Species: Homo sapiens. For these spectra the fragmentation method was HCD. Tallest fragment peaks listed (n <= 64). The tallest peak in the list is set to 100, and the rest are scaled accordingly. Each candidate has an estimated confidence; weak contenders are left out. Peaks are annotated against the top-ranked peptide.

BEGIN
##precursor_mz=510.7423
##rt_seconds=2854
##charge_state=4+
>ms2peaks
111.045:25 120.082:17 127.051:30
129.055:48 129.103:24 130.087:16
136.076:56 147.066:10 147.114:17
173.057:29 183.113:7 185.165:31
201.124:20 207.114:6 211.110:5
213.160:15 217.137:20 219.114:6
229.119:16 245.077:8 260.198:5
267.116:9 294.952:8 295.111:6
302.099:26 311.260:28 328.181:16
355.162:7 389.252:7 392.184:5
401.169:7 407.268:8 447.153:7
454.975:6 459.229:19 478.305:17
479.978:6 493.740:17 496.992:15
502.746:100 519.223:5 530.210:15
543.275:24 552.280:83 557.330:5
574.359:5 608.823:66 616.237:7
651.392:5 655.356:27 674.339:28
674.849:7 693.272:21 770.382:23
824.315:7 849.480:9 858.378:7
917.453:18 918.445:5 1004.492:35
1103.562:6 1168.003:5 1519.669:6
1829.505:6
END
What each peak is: y1 +K 147.114, y3 +NK 389.252, y5 +HE 655.356, y5++ 328.181, y6 +D 770.382, y7 +F 917.453, y7++ 459.229, y8 +S 1004.492, y8++ 502.746, y9 +V 1103.562, y9++ 552.280, y10++ +L 608.823, y11++ +M 674.339, b2 +GD 173.057, b3 +E 302.099, b4 +V 401.169, b5 +E 530.210, b6 +Y 693.272, b7 +M 824.315, y1-H2O 129.103, y1-NH3 130.087, y8-H2O++ 493.740, y9-H2O++ 543.275, LV-CO internal 185.165, EV-CO internal 201.124, EV-H2O internal 211.110, LV internal 213.160, EV internal 229.119, DE internal 245.077, YM-CO internal 267.116, YM internal 295.111, VEY internal 392.184, immonium F 120.082, immonium Y 136.076
Top hit: GDEVEYMLVSFDHENKK (firm, 99%)
Molecular formula: C89H134N22O31S | Theoretical neutral mass: 2038.9306 Da | Explained intensity: 71% | Bonds covered: 13 of 16 | Protein: Glutamate--cysteine ligase catalytic subunit (GCLC, P48506) | Order not fixed by the main ion series: G1-D2, H13-E14, N15-K16